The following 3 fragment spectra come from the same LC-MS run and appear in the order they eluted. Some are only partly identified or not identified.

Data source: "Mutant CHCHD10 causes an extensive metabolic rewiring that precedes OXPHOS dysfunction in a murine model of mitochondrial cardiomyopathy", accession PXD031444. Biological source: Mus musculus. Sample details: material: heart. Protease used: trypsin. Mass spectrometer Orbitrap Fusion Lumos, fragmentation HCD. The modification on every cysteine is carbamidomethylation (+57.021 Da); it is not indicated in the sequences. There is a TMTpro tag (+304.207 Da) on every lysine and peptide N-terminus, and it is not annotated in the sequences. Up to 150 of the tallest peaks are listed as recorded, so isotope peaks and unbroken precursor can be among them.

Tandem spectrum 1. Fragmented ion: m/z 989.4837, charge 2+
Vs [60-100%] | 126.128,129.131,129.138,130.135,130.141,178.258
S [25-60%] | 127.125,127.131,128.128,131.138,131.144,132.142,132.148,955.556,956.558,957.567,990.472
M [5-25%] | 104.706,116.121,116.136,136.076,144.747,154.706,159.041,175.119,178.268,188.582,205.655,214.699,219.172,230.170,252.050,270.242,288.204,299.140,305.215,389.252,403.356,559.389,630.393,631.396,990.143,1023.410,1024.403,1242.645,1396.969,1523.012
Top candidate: DDDEEDPLDQLITR (confidence 85%)
Peaks accounted for:
reporter	126.13
reporter	127.13
reporter	127.13
reporter	128.13
reporter	129.13
reporter	129.14
reporter	130.14
reporter	130.14
reporter	131.14
reporter	131.14
reporter	132.14
reporter	132.15
y1	175.12
whole tag	305.22
y3	389.25
y5	630.39
y8	955.56
y8 M+1	956.56
y8 M+2	957.57
b6	1023.41

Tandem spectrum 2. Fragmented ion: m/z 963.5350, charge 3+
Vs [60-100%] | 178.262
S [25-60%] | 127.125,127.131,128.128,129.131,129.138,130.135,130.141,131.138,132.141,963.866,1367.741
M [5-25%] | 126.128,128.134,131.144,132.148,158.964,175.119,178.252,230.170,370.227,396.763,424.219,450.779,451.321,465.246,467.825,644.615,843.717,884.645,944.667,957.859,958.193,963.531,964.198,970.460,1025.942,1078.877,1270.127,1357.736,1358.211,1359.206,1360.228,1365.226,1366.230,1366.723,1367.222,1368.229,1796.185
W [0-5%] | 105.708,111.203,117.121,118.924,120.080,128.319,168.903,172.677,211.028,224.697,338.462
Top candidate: no confident match

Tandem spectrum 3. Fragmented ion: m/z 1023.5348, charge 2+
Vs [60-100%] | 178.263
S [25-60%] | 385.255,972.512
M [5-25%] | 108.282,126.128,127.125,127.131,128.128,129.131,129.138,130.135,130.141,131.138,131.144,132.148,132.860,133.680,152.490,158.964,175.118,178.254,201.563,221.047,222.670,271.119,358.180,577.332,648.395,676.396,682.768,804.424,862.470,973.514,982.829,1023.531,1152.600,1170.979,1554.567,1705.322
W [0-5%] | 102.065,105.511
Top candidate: NSAVWPDPEVFDPLR (confidence 90%)
Peaks accounted for:
reporter	126.13
reporter	127.13
reporter	127.13
reporter	128.13
reporter	129.13
reporter	129.14
reporter	130.14
reporter	130.14
reporter	131.14
reporter	131.14
reporter	132.15
y1	175.12
y3	385.26
b3	577.33
a4	648.40
b4	676.40
b5	862.47
y8	972.51
y8 M+1	973.51
prec++	1023.53